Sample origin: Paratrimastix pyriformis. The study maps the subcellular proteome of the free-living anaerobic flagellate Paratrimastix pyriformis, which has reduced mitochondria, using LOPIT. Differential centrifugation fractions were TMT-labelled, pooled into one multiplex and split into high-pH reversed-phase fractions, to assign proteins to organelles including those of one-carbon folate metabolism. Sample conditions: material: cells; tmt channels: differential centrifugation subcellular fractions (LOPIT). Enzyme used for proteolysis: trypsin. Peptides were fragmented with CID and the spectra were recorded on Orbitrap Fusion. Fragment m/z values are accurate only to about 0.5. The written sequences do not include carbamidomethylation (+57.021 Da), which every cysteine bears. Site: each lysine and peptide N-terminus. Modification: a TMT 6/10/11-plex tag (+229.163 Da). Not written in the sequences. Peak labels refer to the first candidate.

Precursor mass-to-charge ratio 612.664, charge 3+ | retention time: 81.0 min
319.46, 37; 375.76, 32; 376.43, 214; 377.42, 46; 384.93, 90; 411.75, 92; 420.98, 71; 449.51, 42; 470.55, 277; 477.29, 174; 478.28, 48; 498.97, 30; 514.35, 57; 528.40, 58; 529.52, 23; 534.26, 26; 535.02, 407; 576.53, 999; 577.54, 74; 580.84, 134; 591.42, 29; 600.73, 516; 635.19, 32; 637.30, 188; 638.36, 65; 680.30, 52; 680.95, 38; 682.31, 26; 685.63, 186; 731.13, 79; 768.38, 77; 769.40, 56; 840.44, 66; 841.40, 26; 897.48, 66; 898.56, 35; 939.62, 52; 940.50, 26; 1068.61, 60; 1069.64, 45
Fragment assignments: 477.29 y2 +TK; 637.30 y3 +C; 768.38 y4 +M; 384.93 y4^2+; 897.48 y5 +E; 498.97 y6^2+ +V; 534.26 y7^2+ +A; 514.35 b3 +VGQ; 682.31 b5 +PA; 840.44 b7 +SA; 420.98 b7^2+; 939.62 b8 +V; 470.55 b8^2+; 1068.61 b9 +E; 535.02 b9^2+; 600.73 b10^2+ +M; 680.30 b11^2+ +C; 411.75 b7-H2O^2+; 591.42 b10-H2O^2+; 376.43 y1 or b6-H2O^2+; 478.28 y2 isotope; 638.36 y3 isotope; 841.40 b7 isotope; 898.56 y5 isotope; 940.50 b8 isotope; 1069.64 b9 isotope
Peptide: VGQPASAVEMCTK - 0.99
PTMs: only the fixed ones | Calculated mass: 1834.9687 Da